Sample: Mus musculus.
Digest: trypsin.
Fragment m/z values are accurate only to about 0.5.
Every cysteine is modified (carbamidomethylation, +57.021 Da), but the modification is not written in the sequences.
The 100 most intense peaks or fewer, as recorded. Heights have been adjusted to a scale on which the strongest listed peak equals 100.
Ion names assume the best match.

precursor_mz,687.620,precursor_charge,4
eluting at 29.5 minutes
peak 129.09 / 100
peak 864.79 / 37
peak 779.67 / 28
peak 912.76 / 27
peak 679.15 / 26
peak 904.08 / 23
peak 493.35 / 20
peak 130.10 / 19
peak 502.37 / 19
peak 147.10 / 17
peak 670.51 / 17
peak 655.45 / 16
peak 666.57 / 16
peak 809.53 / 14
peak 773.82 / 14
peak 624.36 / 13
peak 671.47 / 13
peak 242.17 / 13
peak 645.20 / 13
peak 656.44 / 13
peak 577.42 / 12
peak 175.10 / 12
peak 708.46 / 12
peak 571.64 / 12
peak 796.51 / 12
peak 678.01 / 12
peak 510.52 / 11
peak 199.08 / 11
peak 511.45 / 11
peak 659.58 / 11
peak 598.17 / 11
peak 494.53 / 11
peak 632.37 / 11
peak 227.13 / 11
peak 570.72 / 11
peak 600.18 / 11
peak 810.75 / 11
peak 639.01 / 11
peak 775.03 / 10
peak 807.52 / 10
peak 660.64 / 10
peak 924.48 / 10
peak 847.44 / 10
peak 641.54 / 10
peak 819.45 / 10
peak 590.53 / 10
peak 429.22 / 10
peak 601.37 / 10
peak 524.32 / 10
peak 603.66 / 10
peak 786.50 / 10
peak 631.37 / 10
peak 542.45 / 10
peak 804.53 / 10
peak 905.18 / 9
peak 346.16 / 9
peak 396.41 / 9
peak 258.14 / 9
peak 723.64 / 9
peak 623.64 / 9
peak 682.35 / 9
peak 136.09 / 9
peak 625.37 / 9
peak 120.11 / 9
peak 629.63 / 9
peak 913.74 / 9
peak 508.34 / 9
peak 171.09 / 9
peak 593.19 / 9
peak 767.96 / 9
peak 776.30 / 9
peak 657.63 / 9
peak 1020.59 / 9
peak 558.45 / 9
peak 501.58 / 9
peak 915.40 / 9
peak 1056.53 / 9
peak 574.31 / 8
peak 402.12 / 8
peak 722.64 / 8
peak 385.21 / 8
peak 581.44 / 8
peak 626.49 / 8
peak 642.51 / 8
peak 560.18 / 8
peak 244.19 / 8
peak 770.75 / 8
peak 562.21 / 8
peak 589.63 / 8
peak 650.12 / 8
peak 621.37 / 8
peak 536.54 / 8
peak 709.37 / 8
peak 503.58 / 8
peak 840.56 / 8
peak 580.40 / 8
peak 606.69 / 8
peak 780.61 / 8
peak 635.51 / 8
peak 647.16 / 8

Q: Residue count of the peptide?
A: Residues: 25.

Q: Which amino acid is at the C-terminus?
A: Lysine (K).

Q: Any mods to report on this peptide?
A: None.

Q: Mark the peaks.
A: y1-H2O (129.09); b16^2 (864.79); y16^2 (912.76); y4 (493.35); y1 (147.10); y7 (809.53); y6 (708.46); b8 (796.51); b15^2 (807.52); b9 (924.48); y3 (346.16); y2-NH3 (258.14); imm F (120.11); b2 (171.09); y9 (1020.59); b18^3 (647.16)

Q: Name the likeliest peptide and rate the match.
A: LGIKPESAQPHRPTTNPNTSKFAQK
Assignment confidence: 0.99

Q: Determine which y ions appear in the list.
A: y1, y3, y4, y6, y7, y9 and y16.

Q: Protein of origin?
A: Cysteine and glycine-rich protein 2 (Csrp2, P97314), residues 88 to 112 (not unique: other genes encoding it, 1).

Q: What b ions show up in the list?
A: b2, b8, b9, b15, b16 and b18.